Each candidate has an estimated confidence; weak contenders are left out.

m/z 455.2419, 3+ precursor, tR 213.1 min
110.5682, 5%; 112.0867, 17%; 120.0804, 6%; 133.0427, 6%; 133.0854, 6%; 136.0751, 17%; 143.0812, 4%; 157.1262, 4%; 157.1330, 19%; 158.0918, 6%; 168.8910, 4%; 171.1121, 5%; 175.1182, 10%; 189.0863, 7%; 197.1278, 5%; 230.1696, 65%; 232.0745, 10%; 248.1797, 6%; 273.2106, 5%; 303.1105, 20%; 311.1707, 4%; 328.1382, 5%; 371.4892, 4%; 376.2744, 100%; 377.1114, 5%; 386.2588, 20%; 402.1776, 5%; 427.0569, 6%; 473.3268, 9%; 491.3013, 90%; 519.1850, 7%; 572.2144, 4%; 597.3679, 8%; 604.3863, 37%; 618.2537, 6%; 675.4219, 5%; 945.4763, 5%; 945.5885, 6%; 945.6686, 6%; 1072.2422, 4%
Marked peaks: 133.04 (imm C(cam)), 143.08 (AA internal), 171.11 (AV internal), 189.09 (a2), 230.17 (tag ion), 232.07 (C[+57.0215]A internal), 303.11 (C[+57.0215]AA internal), 376.27 (y1), 377.11 (b3), 402.18 (C[+57.0215]AAV internal), 491.30 (y2), 519.19 (b5), 604.39 (y3), 618.25 (b6), 675.42 (y4)
Likeliest peptide: SEC[+57.0215]AAVAALDK[+229.1629]
Posterior probability: 0.99
Chemical formula: C54[13C]4H99N14[15N]O20S; Theoretical neutral mass: 1362.7016 Da; Cleavages seen: 7 of 10; Source protein: Central pair complex 1 (CPC1, Q6J4H1); Location: 1490-1500; Taxon: Chlamydomonas reinhardtii; Order not fixed by the main ion series: S1-C3

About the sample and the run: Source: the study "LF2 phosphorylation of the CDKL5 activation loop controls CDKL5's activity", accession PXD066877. Origin (species): Chlamydomonas reinhardtii. Experimental condition: method: TMT 6-plex, Q Exactive Plus. Digestion enzyme: trypsin. Fragmentation = HCD.